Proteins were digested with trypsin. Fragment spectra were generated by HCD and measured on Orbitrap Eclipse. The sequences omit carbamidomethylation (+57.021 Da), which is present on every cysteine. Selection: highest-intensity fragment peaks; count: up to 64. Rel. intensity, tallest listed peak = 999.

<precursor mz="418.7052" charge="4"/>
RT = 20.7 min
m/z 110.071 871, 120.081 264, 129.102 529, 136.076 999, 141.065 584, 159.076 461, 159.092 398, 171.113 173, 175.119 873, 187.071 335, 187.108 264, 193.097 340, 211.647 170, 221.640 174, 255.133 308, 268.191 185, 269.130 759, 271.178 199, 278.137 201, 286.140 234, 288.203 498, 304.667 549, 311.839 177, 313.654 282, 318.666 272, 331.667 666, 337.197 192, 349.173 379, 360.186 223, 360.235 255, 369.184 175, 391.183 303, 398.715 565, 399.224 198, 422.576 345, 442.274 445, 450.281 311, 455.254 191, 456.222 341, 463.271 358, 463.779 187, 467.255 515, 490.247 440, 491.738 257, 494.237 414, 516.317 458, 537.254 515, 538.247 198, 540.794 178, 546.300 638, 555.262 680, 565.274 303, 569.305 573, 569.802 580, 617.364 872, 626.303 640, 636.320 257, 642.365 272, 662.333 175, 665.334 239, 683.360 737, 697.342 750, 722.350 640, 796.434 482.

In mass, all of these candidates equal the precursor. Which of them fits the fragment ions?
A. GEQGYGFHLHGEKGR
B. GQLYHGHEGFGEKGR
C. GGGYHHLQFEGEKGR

Pick A, GEQGYGFHLHGEKGR.

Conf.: very strong
Ions assigned: 110.07 = imm. H, 120.08 = imm. F, 136.08 = imm. Y, 159.08 = a2, 175.12 = y1, 187.07 = b2, 311.84 = y8³⁺, 360.24 = y3, 467.26 = y8²⁺, 540.79 = y9²⁺, 546.30 = y5, 569.31 = y10²⁺, 569.80 = y10²⁺ 13C, 683.36 = y6, 796.43 = y7